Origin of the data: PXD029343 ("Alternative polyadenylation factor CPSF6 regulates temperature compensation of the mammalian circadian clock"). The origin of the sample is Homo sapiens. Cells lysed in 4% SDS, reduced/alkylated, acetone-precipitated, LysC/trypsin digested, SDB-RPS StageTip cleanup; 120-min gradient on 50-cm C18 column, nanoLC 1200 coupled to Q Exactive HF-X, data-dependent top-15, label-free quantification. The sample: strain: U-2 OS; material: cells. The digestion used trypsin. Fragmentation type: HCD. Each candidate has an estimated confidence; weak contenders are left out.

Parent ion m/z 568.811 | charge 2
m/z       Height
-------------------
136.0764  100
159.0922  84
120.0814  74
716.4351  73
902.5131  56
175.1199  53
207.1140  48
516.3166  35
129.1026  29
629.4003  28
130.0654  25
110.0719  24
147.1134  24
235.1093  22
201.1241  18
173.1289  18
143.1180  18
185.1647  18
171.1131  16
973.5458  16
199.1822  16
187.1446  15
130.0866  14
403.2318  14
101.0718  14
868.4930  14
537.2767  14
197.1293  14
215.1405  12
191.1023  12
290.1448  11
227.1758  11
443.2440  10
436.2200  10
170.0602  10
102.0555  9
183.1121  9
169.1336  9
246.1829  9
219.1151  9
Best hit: YAWSILLDR (prob. 99%)
Formula: C54H81N13O14
Protein: Dipeptidyl peptidase 8 (DPP8, Q6V1X1)
Residues: 389-397
Taxon: Homo sapiens
Residues whose order the peaks leave open: none
Explained peaks: 136.0764 [imm Y], 159.0922 [imm W], 173.1289 [internal SI-CO], 175.1199 [y1], 183.1121 [internal SI-H2O], 199.1822 [internal IL-CO], 201.1241 [internal SI], 207.1140 [a2], 227.1758 [internal IL], 235.1093 [b2], 290.1448 [y2], 403.2318 [y3], 443.2440 [y7-NH3++], 516.3166 [y4], 629.4003 [y5], 716.4351 [y6], 902.5131 [y7], 973.5458 [y8]